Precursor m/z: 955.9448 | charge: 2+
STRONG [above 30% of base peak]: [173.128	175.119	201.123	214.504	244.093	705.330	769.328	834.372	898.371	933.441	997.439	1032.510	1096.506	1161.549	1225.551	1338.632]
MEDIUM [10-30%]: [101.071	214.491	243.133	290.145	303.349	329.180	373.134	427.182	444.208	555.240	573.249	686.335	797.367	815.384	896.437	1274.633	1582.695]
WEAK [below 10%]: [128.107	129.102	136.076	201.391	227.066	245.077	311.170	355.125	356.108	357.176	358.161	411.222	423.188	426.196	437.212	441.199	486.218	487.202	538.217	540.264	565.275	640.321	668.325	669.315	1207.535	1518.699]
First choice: SLQDELEVVEGM[Oxidation]QFDR
Est. probability: 99%
Error: +1.2 ppm; Backbone bonds with an ion: 13 of 15; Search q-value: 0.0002; Source protein: Chaperonin GroEL (groEL, B9L698); Residues: 182-197; Observed mass: 1909.875 Da
Peak assignments:
997.439: y8
1225.551: y10
898.371: y7
1096.506: y9
933.441: y8-CH4SO
769.328: y6
1161.549: y10-CH4SO
834.372: y7-CH4SO
175.119: y1
1032.510: y9-CH4SO
173.128: a2
705.330: y6-CH4SO
1338.632: y11
244.093: internal QD
201.123: b2
555.240: b5-H2O
573.249: b5
1274.633: y11-CH4SO
101.071: Imm-Q
373.134: internal QDE
444.208: b4
1582.695: y13
797.367: b7-H2O
329.180: b3
815.384: b7
896.437: b8-H2O
290.145: y2
686.335: b6
243.133: internal EL
427.182: b4-NH3
1518.699: y13-CH4SO
227.066: internal DE-H2O
1207.535: y10-H2O
565.275: y4
437.212: y3
358.161: internal DEL
355.125: internal QDE-H2O
487.202: internal DELE
245.077: internal DE
668.325: b6-H2O
426.196: b4-H2O
357.176: internal LQD
486.218: internal LQDE
311.170: b3-H2O

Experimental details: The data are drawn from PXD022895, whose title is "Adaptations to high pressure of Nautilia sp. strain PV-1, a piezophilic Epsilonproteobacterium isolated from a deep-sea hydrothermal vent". The sample was obtained from Nautilia sp. PV-1. Sample conditions: strain: PV-1; material: cells; genome: NZ_CP026530. Proteolysis was carried out with trypsin. Data acquired on Q Exactive HF.